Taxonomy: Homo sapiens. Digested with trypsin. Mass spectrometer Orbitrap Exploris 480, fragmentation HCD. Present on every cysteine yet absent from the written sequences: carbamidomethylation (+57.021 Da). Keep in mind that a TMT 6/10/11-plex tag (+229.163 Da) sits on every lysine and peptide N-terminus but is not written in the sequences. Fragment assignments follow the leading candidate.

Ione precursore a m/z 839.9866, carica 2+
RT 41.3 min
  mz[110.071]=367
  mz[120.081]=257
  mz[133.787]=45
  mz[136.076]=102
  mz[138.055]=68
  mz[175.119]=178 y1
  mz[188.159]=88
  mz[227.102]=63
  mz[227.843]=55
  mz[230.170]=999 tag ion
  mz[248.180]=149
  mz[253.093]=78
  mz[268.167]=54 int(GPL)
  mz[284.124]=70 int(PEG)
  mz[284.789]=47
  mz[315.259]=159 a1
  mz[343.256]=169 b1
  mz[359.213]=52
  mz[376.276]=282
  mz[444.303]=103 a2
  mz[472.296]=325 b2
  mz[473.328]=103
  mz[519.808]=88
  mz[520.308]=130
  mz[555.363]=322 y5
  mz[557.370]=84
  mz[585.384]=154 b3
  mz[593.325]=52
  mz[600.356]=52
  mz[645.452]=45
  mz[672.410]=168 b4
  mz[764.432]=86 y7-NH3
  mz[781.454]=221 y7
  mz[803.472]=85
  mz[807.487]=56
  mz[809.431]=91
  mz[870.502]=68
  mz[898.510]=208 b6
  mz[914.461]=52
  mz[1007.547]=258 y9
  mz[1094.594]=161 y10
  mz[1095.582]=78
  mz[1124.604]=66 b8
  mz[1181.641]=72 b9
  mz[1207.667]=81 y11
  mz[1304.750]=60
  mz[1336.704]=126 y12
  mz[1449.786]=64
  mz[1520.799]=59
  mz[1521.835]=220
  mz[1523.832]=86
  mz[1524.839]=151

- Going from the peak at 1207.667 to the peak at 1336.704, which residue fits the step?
  The gap amounts to 129.037; the matching residue is glutamate (E) at residue mass 129.043.

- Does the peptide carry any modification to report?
  No modifications to list.

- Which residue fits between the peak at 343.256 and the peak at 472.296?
  Measured gap 129.040 versus residue mass 129.043: a match to glutamate (E).

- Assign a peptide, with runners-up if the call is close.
  LELSPEPEGPLLR (0.99)

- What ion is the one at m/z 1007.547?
  The annotation at m/z 1007.547 is y9, which stands for the last 9 residues (PEPEGPLLR), charge 1+.

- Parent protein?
  Membrane frizzled-related protein (MFRP, Q9BY79), residues 202 to 214.

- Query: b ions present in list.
  b1, b2, b3, b4, b6, b8 and b9.